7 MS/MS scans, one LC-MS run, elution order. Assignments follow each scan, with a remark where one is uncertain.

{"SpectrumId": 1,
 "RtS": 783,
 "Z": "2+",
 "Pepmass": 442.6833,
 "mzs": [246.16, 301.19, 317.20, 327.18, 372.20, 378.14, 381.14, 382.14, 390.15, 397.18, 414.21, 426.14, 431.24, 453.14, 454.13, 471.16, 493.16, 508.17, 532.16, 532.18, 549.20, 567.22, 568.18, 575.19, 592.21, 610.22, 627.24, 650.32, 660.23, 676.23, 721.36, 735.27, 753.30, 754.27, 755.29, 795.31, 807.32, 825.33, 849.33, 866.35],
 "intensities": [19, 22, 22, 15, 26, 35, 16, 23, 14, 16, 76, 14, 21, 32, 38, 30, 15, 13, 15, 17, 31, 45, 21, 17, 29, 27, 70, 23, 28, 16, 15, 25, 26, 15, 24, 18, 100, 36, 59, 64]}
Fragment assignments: 246.16 is y2 | 317.20 is y3 | 431.24 is y4 | 627.24 is y6 | 454.13 is b4 | 568.18 is b5 | 414.21 is y4-NH3 | 610.22 is y6-NH3 | 795.31 is y7-H2O | 426.14 is a4
Possible peptides:
1. AWGDNAAR + an aluminium ion in place of three protons (+23.958 Da) (site open) [0.90]
From protein: TonB-dependent receptor (CCNA_02910, A0A0H3CBS1)
Residues: 233-240

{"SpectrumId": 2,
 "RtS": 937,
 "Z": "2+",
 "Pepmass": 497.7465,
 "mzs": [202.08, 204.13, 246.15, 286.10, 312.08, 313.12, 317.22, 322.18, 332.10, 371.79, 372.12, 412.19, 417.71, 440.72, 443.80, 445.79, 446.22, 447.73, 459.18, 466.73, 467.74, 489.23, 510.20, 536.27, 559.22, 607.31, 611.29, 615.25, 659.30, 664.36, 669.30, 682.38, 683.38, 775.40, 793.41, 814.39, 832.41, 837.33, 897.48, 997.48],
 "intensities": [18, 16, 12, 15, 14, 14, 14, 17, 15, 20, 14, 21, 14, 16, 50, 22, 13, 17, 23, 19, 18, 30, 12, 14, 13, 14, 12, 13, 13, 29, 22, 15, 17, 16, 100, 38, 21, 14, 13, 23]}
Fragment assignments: 204.13 is y2 | 317.22 is y3 | 682.38 is y6 | 793.41 is y7 | 440.72 is y8 2+ | 202.08 is b2 | 313.12 is b3 | 664.36 is y6-H2O | 775.40 is y7-H2O | 559.22 is b5-H2O | 489.23 is precursor-NH3 2+
Possible peptides:
1. NSE(-h2o)YTTIGK [0.45]
2. NSEYT(-h2o)TIGK [0.25]
3. NSEYTT(-h2o)IGK [0.20]
From protein: TonB-dependent outer membrane receptor ChvT (chvT, A0A0H3CCA6)
Residues: 721-729

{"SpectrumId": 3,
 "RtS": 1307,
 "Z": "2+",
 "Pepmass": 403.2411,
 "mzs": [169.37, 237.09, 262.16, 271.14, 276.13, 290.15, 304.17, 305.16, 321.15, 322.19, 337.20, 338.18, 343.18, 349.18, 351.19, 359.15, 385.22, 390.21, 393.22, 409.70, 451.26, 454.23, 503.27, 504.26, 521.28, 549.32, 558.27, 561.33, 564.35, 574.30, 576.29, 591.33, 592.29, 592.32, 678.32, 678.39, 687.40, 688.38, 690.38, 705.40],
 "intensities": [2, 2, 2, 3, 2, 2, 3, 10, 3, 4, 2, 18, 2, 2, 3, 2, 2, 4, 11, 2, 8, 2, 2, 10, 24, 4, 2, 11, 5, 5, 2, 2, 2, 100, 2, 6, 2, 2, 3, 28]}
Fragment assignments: 322.19 is y2 | 393.22 is y3 | 521.28 is y4 | 592.32 is y5 | 705.40 is y6 | 304.17 is y2-H2O | 305.16 is y2-NH3 | 503.27 is y4-H2O | 504.26 is y4-NH3 | 688.38 is y6-NH3 | 271.14 is internal AQA
Possible peptides:
1. VIAQAFR picked at isotope +1 [0.90]
Modified residues: none
Calculated monoisotopic mass: 803.4654 Da

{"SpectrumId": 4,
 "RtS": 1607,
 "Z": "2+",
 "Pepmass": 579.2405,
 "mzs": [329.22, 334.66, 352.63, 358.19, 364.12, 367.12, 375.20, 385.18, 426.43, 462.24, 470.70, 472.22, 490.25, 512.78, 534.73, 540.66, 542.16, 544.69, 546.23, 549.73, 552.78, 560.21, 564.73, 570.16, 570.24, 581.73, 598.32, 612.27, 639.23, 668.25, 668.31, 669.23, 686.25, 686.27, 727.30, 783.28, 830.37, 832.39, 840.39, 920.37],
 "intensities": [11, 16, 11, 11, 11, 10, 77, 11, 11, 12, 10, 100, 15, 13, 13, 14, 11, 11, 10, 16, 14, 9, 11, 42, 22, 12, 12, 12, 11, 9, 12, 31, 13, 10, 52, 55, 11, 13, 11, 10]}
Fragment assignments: 375.20 is y3 | 727.30 is y6 | 840.39 is y7 | 570.16 is b5 | 669.23 is b6 | 783.28 is b7 | 472.22 is y4-NH3 | 570.24 is precursor-H2O 2+
Possible peptides:
1. SDDLDVNPMK plus an aluminium ion in place of three protons (+23.958 Da), site not determined [0.90]
From protein: Large ribosomal subunit assembly factor BipA (bipA, A0A0H3C6J8)
Residues: 536-545

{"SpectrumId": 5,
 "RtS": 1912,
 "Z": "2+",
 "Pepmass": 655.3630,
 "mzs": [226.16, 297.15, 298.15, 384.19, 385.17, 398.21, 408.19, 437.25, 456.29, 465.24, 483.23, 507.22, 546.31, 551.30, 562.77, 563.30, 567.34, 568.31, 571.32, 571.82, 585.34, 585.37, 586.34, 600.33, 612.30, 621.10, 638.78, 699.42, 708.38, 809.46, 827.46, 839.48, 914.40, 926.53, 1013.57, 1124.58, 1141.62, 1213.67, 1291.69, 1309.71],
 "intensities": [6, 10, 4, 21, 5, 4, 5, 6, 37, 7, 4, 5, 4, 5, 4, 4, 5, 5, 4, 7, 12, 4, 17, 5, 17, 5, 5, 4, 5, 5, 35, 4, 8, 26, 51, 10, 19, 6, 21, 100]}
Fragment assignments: 456.29 is y4 | 585.34 is y5 | 827.46 is y7 | 926.53 is y8 | 1013.57 is y9 | 1141.62 is y10 | 571.32 is y10 2+ | 297.15 is b3 | 384.19 is b4 | 612.30 is b6 | 568.31 is y5-NH3 | 809.46 is y7-H2O | 1124.58 is y10-NH3 | 465.24 is b5-H2O | 1309.71 is precursor
Possible peptides:
1. PAQSVELEPLAR [0.99]
Modified residues: none
Calculated monoisotopic mass: 1308.7038 Da
Precursor error: +5.9 ppm
From protein: Acetyltransferase, GNAT family (CCNA_00859, A0A0H3C7Z7)
Residues: 136-147

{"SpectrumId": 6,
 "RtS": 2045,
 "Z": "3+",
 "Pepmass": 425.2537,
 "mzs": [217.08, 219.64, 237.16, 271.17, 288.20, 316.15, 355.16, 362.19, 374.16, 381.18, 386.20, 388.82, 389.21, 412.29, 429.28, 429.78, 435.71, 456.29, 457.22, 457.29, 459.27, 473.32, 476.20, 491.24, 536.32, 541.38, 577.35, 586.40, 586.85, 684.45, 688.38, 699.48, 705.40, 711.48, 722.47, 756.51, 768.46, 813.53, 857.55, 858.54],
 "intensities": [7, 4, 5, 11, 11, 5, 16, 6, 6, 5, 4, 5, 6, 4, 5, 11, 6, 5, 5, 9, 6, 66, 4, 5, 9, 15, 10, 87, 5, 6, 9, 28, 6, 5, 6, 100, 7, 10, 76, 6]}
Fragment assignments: 288.20 is y2 | 473.32 is y3 | 586.40 is y4 | 699.48 is y5 | 756.51 is y6 | 857.55 is y7 | 429.28 is y7 2+ | 536.32 is y9 2+ | 586.85 is y10 2+ | 271.17 is y2-NH3 | 456.29 is y3-NH3 | 217.08 is internal TD | 316.15 is internal TDV | 412.29 is internal IIK(cam)
Possible peptides:
1. TTDVTGIIK(cam)LR [0.90]
Modified residues: carbamidomethylation on K9
Calculated monoisotopic mass: 1272.7402 Da
Precursor error: -0.7 ppm
From protein: Elongation factor Tu (tufA, Q99QM0)
Residues: 337-347

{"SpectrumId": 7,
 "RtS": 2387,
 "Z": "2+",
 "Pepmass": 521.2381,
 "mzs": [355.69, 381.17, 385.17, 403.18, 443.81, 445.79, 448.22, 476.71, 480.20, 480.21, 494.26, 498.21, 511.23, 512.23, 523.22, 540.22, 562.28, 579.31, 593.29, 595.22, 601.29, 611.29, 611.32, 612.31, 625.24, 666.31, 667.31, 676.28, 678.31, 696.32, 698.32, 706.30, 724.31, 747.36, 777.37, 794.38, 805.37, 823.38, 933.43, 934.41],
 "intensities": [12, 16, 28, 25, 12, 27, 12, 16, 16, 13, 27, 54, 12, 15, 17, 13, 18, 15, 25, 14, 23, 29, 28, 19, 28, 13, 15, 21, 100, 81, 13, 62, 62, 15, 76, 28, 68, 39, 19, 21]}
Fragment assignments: -
Possible peptides: unassigned

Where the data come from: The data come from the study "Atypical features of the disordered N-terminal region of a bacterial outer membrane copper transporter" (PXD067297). Sampled organism(s): Caulobacter vibrioides NA1000. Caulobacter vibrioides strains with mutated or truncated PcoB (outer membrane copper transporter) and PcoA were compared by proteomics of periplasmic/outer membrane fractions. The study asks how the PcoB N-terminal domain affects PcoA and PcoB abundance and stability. Conditions of this sample: strain: NA1000; medium: PYE. Protease for the digest: trypsin. Instrument = timsTOF Pro.